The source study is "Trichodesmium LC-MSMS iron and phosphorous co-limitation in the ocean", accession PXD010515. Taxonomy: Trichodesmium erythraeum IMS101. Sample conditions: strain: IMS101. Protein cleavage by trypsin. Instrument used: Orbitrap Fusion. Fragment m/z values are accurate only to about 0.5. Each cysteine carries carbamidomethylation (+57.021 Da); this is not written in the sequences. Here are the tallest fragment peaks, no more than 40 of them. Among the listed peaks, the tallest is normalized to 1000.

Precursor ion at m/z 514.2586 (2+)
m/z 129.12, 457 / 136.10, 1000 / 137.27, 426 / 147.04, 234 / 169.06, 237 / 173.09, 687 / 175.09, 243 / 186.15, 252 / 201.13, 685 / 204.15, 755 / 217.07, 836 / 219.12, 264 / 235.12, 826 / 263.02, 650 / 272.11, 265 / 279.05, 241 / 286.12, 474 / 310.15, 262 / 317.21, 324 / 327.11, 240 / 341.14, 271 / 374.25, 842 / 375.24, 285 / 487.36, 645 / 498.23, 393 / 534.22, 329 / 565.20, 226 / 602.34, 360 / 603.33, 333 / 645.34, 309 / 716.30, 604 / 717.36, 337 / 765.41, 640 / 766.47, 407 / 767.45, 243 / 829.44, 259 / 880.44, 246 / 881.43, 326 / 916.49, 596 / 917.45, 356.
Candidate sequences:
1) FDYDLGLGK	99%
Modified residues: none; Elemental formula: C48H70N10O15; Calculated monoisotopic mass: 1026.5022 Da; Backbone bonds with an ion: 8 of 8; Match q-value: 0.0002; Protein: Outer membrane efflux protein (Tery_4505, Q10W83); Taxon: Trichodesmium erythraeum; Observed mass: 1026.503 Da; Order not fixed by the main ion series: none
Marked peaks:
m/z 129.12, 457 "y1-H2O" / 136.10, 1000 "Imm-Y" / 137.27, 426 "?" / 147.04, 234 "y1" / 169.06, 237 "?" / 173.09, 687 "?" / 175.09, 243 "?" / 186.15, 252 "y2-H2O" / 201.13, 685 "?" / 204.15, 755 "y2" / 217.07, 836 "?" / 219.12, 264 "?" / 235.12, 826 "a2" / 263.02, 650 "b2" / 272.11, 265 "?" / 279.05, 241 "?" / 286.12, 474 "?" / 310.15, 262 "?" / 317.21, 324 "y3" / 327.11, 240 "?" / 341.14, 271 "?" / 374.25, 842 "y4" / 375.24, 285 "y4+i" / 487.36, 645 "y5" / 498.23, 393 "?" / 534.22, 329 "?" / 565.20, 226 "?" / 602.34, 360 "y6" / 603.33, 333 "?" / 645.34, 309 "?" / 716.30, 604 "?" / 717.36, 337 "?" / 765.41, 640 "y7" / 766.47, 407 "y7+i" / 767.45, 243 "?" / 829.44, 259 "?" / 880.44, 246 "y8" / 881.43, 326 "b8" / 916.49, 596 "?" / 917.45, 356 "?".